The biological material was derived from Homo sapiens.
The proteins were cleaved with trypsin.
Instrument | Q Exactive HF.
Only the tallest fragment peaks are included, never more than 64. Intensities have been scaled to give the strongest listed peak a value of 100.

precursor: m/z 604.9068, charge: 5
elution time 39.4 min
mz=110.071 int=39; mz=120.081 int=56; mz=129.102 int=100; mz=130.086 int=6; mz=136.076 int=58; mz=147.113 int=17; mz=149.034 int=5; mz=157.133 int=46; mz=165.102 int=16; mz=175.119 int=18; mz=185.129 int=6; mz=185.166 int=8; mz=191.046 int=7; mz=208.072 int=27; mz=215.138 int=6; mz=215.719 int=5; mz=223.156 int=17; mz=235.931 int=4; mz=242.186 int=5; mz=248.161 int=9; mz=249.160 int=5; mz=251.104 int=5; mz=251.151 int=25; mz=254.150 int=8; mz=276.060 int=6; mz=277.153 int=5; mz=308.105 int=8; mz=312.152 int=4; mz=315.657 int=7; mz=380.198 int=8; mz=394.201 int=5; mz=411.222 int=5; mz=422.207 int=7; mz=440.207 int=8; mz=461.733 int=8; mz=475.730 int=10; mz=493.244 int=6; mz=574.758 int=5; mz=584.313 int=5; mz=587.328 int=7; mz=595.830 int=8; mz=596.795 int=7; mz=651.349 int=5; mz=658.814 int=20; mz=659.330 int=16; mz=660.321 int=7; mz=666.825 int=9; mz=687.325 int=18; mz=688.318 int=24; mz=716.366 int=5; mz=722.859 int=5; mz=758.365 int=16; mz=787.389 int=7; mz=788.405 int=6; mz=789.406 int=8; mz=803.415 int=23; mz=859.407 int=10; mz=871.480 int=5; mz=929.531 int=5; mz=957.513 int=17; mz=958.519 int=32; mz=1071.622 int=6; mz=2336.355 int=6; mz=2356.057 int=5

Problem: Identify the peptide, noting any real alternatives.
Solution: {"ALNDHHVYLEGTLLKPNM(ox)VTAGHAC(pam)TK": "highly likely, 90%"}

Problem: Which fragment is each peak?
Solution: {"Imm-H": 110.071, "y1-H2O": 129.102, "y1-NH3": 130.086, "Imm-Y": 136.076, "y1": 147.113, "a2": 157.133, "b2": 185.129, "int(TL)": 215.138, "int(LK)": 242.186, "y2": 248.161, "int(YL-CO)": 249.160, "int(YL)": 277.153, "y5(2+)": 315.657, "b7(2+)": 394.201, "y3": 422.207, "b8(2+)": 475.730, "y4": 493.244, "b10(2+)": 596.795, "y12(2+)": 658.814, "a6": 660.321, "b12-H2O(2+)": 666.825, "y6": 687.325, "b6": 688.318, "y13(2+)": 722.859, "y7": 758.365, "b7": 787.389, "y8": 859.407, "b17(2+)": 958.519}

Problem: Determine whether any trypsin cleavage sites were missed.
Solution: Zero.

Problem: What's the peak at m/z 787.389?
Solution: That peak, m/z 787.389, is b7: the first 7 residues (ALNDHHV), charge 1+.

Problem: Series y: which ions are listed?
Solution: y1, y2, y3, y4, y5, y6, y7, y8, y12 and y13.

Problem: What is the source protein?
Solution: Fructose-bisphosphate aldolase B (ALDOB, P05062), residues 216 to 242.